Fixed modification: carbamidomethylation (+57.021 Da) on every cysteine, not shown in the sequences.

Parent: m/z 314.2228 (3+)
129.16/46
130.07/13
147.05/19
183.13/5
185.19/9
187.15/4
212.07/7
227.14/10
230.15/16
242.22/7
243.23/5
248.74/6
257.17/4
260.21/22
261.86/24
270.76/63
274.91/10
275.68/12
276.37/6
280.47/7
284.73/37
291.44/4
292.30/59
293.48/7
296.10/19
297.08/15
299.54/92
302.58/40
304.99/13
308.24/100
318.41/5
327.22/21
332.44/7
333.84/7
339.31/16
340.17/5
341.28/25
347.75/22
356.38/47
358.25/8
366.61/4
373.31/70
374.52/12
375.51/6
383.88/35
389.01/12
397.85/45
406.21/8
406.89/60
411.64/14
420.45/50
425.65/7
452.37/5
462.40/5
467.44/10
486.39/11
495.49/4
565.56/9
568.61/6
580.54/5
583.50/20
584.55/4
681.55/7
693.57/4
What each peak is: 308.24: prec-H2O^3+; 373.31: y3; 292.30: y5^2+; 420.45: y7^2+; 356.38: y6^2+; 129.16: y1-H2O; 397.85: b7^2+; 284.73: b5^2+; 341.28: b6^2+ or b3-NH3; 260.21: y2; 583.50: y5; 147.05: y1; 230.15: b2; 275.68: b5-H2O^2+; 389.01: b7-H2O^2+; 486.39: y4; 358.25: b3; 681.55: b6; 242.22: y2-H2O; 584.55: y5 isotope; 187.15: y3^2+
Proposed sequence: TKKPILLK 0.99
Chemical formula: C45H85N11O10
Monoisotopic mass: 939.6481 Da
Precursor error: -1.6 ppm
Matched intensity: 50%
Source protein: DAHP synthetase-chorismate mutase (NWMN_1630, A0A0H3K927)
Protein positions: 224-231
Taxon: Staphylococcus aureus
Neutral mass: 939.647 Da
Order not shown by the fragments: none

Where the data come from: Taxonomy: Staphylococcus aureus subsp. aureus str. Newman. Proteins were digested with trypsin. These are CID spectra. Fragment masses are of low resolution, good to about 0.5 m/z.